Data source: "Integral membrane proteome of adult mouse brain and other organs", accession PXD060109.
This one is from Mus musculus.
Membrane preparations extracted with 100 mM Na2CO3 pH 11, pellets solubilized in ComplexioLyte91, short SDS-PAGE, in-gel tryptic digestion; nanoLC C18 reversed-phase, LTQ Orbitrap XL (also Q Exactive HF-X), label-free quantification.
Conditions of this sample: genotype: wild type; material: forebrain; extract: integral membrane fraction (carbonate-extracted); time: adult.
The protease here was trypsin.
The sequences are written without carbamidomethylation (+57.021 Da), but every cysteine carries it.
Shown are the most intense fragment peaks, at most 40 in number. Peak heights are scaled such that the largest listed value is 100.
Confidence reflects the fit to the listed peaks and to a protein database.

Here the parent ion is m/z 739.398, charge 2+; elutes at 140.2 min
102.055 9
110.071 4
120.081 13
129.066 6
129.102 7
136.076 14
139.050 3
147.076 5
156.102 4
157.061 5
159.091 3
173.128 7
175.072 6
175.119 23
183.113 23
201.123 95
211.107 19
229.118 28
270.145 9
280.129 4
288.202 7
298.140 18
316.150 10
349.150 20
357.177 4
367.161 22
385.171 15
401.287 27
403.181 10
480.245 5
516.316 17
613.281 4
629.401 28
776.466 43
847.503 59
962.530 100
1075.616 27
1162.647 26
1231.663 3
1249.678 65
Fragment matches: a1 at 102.055, imm F at 120.081, int. SS-CO at 147.076, int. SS-H2O at 157.061, int. SS at 175.072, y1 at 175.119, a2 at 201.123, b2-H2O at 211.107, b2 at 229.118, y2 at 288.202, b3-H2O at 298.140, b3 at 316.150, b4-H2O at 385.171, y3 at 401.287, b4 at 403.181, y4 at 516.316, b6-H2O at 613.281, y5 at 629.401, y6 at 776.466, y7 at 847.503, y8 at 962.530, y9 at 1075.616, y10 at 1162.647, y11-H2O at 1231.663, y11 at 1249.678
Proposed sequence: EVSSLDAFLDLIR
Conf.: near certain, 99%
Modifications: none
Calculated monoisotopic mass: 1476.7824 Da
Cleavages seen: 11 of 12
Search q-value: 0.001
Protein's organism: Mus musculus
Peptide ends: one end was not made by the enzyme
Order not fixed by the main ion series: E1-V2